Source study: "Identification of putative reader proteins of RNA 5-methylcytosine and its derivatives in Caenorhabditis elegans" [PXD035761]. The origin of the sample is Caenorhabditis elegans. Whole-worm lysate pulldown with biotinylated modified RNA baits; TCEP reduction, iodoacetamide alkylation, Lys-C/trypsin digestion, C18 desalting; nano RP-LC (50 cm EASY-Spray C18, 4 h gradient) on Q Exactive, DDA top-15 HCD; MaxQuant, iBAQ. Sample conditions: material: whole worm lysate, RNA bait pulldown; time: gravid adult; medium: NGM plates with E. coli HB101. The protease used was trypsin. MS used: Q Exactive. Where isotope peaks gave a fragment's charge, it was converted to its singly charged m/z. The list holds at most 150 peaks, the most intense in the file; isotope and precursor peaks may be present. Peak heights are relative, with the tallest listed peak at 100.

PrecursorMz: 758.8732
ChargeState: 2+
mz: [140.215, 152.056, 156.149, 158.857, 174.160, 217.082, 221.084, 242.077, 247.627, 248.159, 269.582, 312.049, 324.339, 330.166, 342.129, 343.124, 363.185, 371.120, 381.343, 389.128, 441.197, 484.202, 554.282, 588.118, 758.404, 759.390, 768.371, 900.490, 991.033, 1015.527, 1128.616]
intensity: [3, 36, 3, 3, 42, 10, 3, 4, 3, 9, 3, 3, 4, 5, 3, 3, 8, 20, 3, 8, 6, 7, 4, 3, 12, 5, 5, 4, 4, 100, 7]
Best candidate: GDSELPDEVLVDTK - high, 90%
Modified residues: none
Chemical formula: C64H105N15O27
Intensity explained: 57%
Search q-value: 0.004
From protein: Acetyl-CoA carboxylase (pod-2, H2L0M0)
Precursor neutral mass: 1515.732 Da
Residues the ladder does not order: G1-E4, P6-V11, T13-K14
Assignments: [(248.159, "y2"), (363.185, "y3"), (1015.527, "y9"), (1128.616, "y10"), (389.128, "b4"), (242.077, "b3-H2O"), (371.120, "b4-H2O"), (484.202, "b5-H2O"), (217.082, "internal-SE"), (330.166, "internal-SEL"), (342.129, "internal-PDE"), (441.197, "internal-PDEV"), (554.282, "internal-PDEVL")]